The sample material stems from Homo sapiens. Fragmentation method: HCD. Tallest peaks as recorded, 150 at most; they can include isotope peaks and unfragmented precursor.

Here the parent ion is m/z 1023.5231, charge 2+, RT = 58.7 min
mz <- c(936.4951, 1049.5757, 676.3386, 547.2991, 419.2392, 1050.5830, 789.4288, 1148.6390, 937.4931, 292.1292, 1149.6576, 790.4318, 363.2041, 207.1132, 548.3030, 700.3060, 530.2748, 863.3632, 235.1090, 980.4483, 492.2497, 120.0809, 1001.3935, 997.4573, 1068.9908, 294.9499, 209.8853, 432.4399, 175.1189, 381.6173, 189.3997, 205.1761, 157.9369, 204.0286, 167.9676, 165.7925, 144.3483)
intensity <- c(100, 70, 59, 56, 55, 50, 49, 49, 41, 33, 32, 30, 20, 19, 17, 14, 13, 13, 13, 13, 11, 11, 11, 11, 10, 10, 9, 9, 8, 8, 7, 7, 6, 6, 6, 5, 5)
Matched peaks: immonium F = 120.0809, y_1 = 175.1189, a_2 = 207.1132, b_2 = 235.1090, b_3 = 292.1292, y_3 = 419.2392, b_5 = 492.2497, y_4-17 = 530.2748, y_4 = 547.2991, y_4+i = 548.3030, y_5 = 676.3386, y_6 = 789.4288, y_6+i = 790.4318, y_7 = 936.4951, y_7+i = 937.4931, b_9-17 = 980.4483, b_9 = 997.4573, y_8 = 1049.5757, y_8+i = 1050.5830, y_9 = 1148.6390
Peptide candidates:
- SFGVTENYVIFLEQPFR (prob. 0.99)
Elemental formula: C97H140N22O27 | Theoretical neutral mass: 2045.0258 Da | Error: +2.8 ppm | Share of listed intensity explained: 80% | Observed mass: 2045.032 Da